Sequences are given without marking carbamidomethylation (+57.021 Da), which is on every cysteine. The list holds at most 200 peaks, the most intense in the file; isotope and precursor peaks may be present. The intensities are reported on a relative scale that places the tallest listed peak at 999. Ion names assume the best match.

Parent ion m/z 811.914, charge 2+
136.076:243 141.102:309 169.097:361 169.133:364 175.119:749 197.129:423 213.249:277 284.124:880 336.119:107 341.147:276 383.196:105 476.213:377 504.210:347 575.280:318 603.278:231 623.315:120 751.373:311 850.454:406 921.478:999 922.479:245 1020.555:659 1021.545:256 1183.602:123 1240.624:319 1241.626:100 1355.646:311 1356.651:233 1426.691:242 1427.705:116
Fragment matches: 175.119: y1 +R, 623.315: y5, 751.373: y6 +Q, 850.454: y7 +V, 921.478: y8 +A, 1020.555: y9 +V, 1183.602: y10 +Y, 1240.624: y11 +G, 1355.646: y12 +D, 1426.691: y13 +A, 197.129: b2 +VP, 383.196: b4 +AD, 603.278: b6 +GY, 169.133: a2, 575.280: a6, 141.102: int. PA-CO, 169.097: int. PA, 284.124: int. PAD, 336.119: int. DGY, 341.147: int. PADG, 504.210: int. PADGY, 136.076: Y immonium, 922.479: y8 13C, 1241.626: y11 13C, 1356.651: y12 13C, 1427.705: y13 13C
Peptide: VPADGYVAVQAYVDR
Confidence: 98%
PTMs: none
Chemical formula: C73H111N19O23
Monoisotopic mass: 1621.8100 Da
Intensity explained: 91%
Cleavages seen: 10 of 14
Measured neutral mass: 1621.813 Da
Order not fixed by the main ion series: V1-P2, A11-D14

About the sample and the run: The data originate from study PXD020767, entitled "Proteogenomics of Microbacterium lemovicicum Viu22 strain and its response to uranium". Species: Microbacterium sp. LEw-1055. Experimental condition: strain: Viu22. The sample was digested using trypsin. The peptides were measured on Q Exactive HF.